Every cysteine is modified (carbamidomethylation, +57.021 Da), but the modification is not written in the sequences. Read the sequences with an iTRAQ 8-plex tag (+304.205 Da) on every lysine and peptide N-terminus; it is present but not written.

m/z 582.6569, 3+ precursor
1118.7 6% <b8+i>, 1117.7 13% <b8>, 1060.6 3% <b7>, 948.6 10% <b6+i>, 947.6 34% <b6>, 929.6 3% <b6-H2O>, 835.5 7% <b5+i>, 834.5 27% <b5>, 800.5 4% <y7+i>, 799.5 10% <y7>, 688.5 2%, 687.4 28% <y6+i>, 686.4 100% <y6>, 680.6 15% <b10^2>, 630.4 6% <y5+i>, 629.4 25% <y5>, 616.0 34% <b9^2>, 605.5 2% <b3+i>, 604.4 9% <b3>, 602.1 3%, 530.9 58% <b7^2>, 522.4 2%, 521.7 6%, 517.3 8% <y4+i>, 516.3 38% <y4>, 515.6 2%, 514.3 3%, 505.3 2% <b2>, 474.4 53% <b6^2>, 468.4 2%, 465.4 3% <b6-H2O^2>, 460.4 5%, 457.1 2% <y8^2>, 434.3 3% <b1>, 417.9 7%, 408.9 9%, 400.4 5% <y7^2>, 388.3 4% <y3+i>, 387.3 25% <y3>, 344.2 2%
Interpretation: EAVTEILGIEPDR (confidence 99%)
Formula: C69[13C]7H128N19[15N]O26
Monoisotopic mass: 1744.9514 Da
Precursor error: -1.4 ppm
Matched intensity: 93%
Bond coverage: 9 of 12
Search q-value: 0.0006
Measured neutral mass: 1744.949 Da

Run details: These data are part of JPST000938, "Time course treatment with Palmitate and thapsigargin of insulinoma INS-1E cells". This sample is of Rattus rattus origin. Conditions of this sample: material: INS-1E insulinoma cells; strain: INS-1E. Digestion was done with trypsin. The instrument was LTQ Orbitrap Velos, and the fragmentation method was CID. Low-resolution MS/MS; allow 0.5 m/z on fragment masses.